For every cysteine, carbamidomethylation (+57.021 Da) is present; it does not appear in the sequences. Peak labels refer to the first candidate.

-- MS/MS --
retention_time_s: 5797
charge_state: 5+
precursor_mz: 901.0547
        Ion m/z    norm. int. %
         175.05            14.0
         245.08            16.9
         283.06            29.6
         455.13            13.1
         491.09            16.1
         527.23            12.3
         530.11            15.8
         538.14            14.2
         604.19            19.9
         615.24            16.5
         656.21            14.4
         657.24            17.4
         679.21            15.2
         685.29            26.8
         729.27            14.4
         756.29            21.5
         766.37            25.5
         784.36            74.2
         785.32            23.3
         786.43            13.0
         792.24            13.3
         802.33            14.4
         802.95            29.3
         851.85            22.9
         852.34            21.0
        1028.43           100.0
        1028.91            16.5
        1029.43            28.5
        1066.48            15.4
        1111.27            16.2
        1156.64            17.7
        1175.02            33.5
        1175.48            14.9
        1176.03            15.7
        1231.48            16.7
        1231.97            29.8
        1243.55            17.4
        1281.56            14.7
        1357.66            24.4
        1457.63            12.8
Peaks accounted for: 175.05 -> y1, 530.11 -> y4, 1028.43 -> y8, 1156.64 -> y9, 1243.55 -> y10, 1357.66 -> y11, 679.21 -> y11(2+), 802.33 -> y13(2+), 851.85 -> y14(2+), 1175.02 -> y19(2+), 1231.97 -> y20(2+), 1281.56 -> y21(2+), 538.14 -> b5, 685.29 -> b6, 784.36 -> b7, 1066.48 -> b10, 766.37 -> b7-H2O, 785.32 -> b7 13C
Best candidate: LHTDAFVPGQPFELQFLVLEN[Ammonia-loss]EYQVFVNSKPICQFAHR
Estimated probability: 20%
Also possible: LHTDAFVPGQPFELQFLVLENEYQ[Ammonia-loss]VFVNSKPICQFAHR (prob. 15%)
Observed mass: 4500.237 Da

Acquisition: The proteins underwent trypsin digestion. Ion dissociation was performed by HCD. Fragment masses are of low resolution, good to about 0.5 m/z.